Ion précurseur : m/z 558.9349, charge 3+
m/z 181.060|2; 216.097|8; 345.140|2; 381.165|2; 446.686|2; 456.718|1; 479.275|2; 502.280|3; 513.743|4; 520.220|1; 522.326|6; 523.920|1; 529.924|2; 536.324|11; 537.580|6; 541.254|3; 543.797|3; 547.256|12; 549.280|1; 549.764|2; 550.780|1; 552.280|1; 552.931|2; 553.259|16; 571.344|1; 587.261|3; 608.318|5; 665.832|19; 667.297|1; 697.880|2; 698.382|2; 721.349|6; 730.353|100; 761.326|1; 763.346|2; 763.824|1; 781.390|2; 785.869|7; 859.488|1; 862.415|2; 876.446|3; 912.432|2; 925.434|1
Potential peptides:
1. SQEDEEWLRPVMR [very strong]
Calculated monoisotopic mass: 1673.7832 Da | Bond coverage: 7 of 12 | Protein's organism: Mus musculus | Precursor neutral mass: 1673.783 Da | Stretches of unproven order: W7-R9, P10-R13
Assigned peaks:
216.097 b2
345.140 b3
479.275 y7++
502.280 y4
529.924 y12+++
543.797 y8++
552.931 p-H2O+++
553.259 p-NH3+++
587.261 b9++
608.318 y9++
665.832 y10++
721.349 y11-H2O++
730.353 y11++
785.869 y12-NH3++

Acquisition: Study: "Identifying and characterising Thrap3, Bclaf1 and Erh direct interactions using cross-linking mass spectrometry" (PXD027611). Sample from Mus musculus. Nuclear extract anti-ARID1A IP on Protein G Dynabeads, on-bead DSSO cross-linking, Tris quench, LysC/trypsin digestion, high-pH reversed-phase fractionation (8 fractions), nanoLC C18 Orbitrap Lumos, CID-MS2/MS3 targeted on DSSO mass difference. The sample: strain: mouse embryonic stem cells; material: nuclear extract; treatment: DSSO cross-linking; extract: anti-ARID1A immunoprecipitation, high-pH reversed-phase fractionated. The proteins were cleaved with trypsin. Acquired on Orbitrap Fusion Lumos with CID.